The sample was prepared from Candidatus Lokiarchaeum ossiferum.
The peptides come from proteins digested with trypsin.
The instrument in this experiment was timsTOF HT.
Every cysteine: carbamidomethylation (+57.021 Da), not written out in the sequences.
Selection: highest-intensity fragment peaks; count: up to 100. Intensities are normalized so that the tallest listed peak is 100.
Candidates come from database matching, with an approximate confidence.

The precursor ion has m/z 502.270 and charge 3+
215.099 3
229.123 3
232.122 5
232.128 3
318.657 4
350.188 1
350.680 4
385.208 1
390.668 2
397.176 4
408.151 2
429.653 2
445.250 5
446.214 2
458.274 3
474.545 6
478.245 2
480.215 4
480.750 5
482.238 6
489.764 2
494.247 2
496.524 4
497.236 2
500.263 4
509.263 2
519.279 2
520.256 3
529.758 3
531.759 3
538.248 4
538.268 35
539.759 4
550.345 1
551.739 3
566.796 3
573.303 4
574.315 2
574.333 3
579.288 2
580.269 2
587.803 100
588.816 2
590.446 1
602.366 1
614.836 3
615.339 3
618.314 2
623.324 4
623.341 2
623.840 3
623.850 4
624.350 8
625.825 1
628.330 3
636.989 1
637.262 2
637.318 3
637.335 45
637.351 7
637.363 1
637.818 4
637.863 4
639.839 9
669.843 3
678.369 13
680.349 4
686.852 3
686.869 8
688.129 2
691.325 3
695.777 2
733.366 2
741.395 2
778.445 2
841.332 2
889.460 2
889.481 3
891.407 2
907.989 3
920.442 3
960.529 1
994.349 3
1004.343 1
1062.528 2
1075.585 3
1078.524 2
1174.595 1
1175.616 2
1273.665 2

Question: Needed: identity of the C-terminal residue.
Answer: Asparagine, written N.

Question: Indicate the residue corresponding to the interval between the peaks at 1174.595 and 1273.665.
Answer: Between the peaks lies a gap of 99.070, matching valine (V), for which the residue mass is 99.068.

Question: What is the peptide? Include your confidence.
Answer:
1. LAAERHPNADVVVN	99%

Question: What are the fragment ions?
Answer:
587.803  b11²⁺
637.335  b12²⁺
538.268  b10²⁺
678.369  b6
686.869  b13²⁺
480.750  b9²⁺
215.099  y2-NH3
529.758  b10-NH3²⁺
628.330  b12-H2O²⁺
232.128  y2
494.247  int AERH
1273.665  b12
497.236  int PNADV
579.288  b11-NH3²⁺
889.460  b8
1174.595  b11
385.208  b4

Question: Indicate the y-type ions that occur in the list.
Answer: y2.